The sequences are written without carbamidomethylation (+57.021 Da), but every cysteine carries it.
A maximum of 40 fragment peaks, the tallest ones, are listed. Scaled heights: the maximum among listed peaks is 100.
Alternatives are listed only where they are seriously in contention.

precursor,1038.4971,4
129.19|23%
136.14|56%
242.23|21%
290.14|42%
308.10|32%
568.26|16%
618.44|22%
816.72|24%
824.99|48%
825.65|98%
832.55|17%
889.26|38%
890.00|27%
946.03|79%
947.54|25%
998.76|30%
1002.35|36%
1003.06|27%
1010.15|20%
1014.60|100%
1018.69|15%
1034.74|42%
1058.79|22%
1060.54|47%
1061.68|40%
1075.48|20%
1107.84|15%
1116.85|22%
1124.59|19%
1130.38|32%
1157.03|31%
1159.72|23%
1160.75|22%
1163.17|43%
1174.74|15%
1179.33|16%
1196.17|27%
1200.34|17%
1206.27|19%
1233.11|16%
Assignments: no assignments
ID: no reliable match
Precursor neutral mass: 4149.959 Da

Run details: Sample from Homo sapiens. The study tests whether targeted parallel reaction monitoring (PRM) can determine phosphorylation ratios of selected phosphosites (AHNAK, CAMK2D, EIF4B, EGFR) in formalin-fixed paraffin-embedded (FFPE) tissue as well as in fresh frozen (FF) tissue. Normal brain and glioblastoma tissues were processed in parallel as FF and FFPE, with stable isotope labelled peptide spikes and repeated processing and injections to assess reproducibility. The sample: material: fresh frozen brain tissue; clinical group: glioblastoma multiforme. Acquisition was done on Orbitrap Fusion Lumos. Expect fragment mass errors of up to 0.5 m/z.